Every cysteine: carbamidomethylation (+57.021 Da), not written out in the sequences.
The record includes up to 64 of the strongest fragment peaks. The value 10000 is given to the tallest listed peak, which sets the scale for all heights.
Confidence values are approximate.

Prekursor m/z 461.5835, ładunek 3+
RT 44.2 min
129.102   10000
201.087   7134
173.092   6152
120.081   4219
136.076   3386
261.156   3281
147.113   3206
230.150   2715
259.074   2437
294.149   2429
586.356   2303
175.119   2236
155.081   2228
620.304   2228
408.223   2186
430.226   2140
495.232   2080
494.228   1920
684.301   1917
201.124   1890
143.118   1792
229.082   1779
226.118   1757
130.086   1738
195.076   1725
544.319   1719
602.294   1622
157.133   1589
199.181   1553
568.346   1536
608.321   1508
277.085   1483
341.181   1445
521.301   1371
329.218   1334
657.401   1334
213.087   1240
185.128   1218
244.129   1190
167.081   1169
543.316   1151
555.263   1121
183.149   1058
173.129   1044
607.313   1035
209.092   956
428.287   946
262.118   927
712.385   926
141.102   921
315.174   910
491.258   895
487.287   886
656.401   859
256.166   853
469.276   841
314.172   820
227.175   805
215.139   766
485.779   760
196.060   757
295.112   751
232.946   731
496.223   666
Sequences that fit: {"KTVVTGIEM[+15.9949]FNK": "99%"}
Modifications: oxidation on M9 | Elemental formula: C61H103N15O19S | Calculated mass: 1381.7275 Da | Cleavages seen: 9 of 11 | Source protein: Elongation factor Tu (tuf, Q73PN3) | Protein positions: 254-265 | Observed mass: 1381.729 Da | Stretches of unproven order: K1-T2, T5-G6
Assigned peaks:
129.10,y1-H2O
120.08,F immonium
261.16,y2
147.11,y1
230.15,b2
586.36,b6
620.30,y5-CH4SO
408.22,y3
684.30,y5
130.09,y1-NH3
568.35,b6-H2O
329.22,b3
244.13,y2-NH3
555.26,y4
428.29,b4
491.26,y4-CH4SO
256.17,b5-H2O 2+

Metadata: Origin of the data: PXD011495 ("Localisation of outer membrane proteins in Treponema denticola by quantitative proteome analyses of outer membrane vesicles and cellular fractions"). Biological source: Treponema denticola ATCC 35405. Recorded for this sample: strain: ATCC 35405. Protease for the digest: trypsin. Data acquired on Q Exactive.